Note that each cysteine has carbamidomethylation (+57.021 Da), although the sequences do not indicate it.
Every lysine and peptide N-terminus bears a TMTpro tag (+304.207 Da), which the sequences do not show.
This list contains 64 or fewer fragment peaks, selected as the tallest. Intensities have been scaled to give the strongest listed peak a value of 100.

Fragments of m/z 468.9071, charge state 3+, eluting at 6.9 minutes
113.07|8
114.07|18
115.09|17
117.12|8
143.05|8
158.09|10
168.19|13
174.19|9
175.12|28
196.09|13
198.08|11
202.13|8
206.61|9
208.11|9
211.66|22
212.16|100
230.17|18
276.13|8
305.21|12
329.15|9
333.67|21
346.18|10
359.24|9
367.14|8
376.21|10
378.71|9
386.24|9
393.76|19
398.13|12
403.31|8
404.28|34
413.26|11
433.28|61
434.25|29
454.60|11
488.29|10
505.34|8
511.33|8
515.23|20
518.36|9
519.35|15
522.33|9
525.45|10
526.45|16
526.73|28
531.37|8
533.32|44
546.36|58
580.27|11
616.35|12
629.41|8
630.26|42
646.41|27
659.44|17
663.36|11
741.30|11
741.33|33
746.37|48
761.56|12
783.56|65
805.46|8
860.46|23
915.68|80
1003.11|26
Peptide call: VELEDWN[Ammonia-loss]GR
Confidence: toss-up, 60%
Alternatives: something unlisted [toss-up, 40%]
Peak assignments: y1 (175.12), y3 (329.15), y4 (515.23), y5 (630.26), b1 (404.28), b2 (533.32), b3 (646.41), y1-NH3 (158.09), y6-H2O (741.30), a2 (505.34), intact tag (305.21)

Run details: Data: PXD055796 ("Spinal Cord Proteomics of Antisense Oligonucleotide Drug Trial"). Sample origin: Homo sapiens. The proteins were cleaved with trypsin. Instrument = Orbitrap Astral; fragmentation = HCD.